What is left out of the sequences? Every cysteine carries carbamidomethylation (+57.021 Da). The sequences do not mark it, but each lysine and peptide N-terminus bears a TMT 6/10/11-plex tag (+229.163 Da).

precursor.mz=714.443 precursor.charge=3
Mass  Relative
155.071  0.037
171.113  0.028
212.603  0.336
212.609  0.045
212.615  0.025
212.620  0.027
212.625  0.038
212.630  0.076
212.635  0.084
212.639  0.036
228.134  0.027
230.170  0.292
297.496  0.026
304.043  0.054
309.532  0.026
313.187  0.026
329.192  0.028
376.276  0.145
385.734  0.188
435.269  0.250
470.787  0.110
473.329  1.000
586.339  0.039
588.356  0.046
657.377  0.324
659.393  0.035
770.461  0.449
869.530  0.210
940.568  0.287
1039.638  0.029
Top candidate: DVGRIVIGLFGNVVPK - highly likely
PTMs: only the fixed ones
Cleavages seen: 6 of 15
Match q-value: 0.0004
From protein: Peptidyl-prolyl cis-trans isomerase C (Ppic, P30412)
Protein positions: 50-65
Order taken from the database: D1-R4, I7-G8, L9-V14
Marked peaks:
376.276 y1
473.329 y2
657.377 b4
329.192 b4 2+
770.461 b5
385.734 b5 2+
869.530 b6
435.269 b6 2+
1039.638 b8

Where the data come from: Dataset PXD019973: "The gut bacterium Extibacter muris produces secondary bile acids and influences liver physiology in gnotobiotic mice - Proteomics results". The biological source of the sample is Mus musculus. Sample details: material: liver. Protein cleavage by trypsin. What were the spectra measured on? Q Exactive HF.